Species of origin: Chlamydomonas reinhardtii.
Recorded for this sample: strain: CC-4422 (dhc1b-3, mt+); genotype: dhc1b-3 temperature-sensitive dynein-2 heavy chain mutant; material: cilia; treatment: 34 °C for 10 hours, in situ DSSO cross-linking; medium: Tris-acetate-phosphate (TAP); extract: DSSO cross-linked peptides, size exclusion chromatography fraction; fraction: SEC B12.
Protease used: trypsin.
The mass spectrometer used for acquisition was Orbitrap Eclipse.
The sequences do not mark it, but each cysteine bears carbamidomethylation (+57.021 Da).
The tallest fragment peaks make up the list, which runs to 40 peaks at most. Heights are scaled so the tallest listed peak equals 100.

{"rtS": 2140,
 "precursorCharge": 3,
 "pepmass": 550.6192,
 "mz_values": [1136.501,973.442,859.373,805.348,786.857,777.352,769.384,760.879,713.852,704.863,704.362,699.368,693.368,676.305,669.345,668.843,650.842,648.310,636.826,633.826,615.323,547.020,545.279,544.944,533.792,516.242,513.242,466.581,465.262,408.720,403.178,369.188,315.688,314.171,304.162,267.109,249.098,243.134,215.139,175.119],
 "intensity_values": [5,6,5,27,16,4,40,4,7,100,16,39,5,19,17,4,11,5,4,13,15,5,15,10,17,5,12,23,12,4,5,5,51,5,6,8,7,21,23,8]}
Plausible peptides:
#1 IEAASQLYRPCSVR (0.60)
Peak labels: y1 (175.119); a2 (215.139); b2 (243.134); b3 (314.171); prec-NH3^3 (544.944); prec-NH3^3+i (545.279); y11^2 (668.843); y12^2 (704.362)